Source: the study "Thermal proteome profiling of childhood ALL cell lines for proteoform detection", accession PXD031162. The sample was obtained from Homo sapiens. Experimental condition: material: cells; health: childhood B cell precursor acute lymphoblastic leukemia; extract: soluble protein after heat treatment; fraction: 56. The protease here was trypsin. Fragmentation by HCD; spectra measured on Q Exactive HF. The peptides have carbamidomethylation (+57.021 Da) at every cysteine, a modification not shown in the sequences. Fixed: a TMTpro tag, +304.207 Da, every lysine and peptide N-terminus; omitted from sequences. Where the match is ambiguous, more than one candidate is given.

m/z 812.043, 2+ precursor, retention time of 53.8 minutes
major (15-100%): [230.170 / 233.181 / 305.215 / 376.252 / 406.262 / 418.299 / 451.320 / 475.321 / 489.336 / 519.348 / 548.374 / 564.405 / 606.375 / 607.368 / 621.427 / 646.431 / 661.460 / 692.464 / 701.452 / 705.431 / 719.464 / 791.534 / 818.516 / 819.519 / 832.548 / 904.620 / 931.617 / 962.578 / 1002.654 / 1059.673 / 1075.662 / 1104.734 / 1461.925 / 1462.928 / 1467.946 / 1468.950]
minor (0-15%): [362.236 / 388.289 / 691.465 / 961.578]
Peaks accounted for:
451.320: y1
564.405: y2
621.427: y3
692.464: y4
791.534: y5
904.620: y6
1104.734: y8
406.262: b1
519.348: b2
606.375: b3
719.464: b4
832.548: b5
931.617: b6
1002.654: b7
1059.673: b8
701.452: b4-H2O
691.465: a4
305.215: intact tag
Candidate sequences: {"TISLLVAGLK": "99%"}
Mods: only the fixed ones
Calculated monoisotopic mass: 1622.0628 Da
Share of listed intensity explained: 56%
Cleavages seen: 9 of 9
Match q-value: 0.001
Observed mass: 1622.071 Da
Order not fixed by the main ion series: none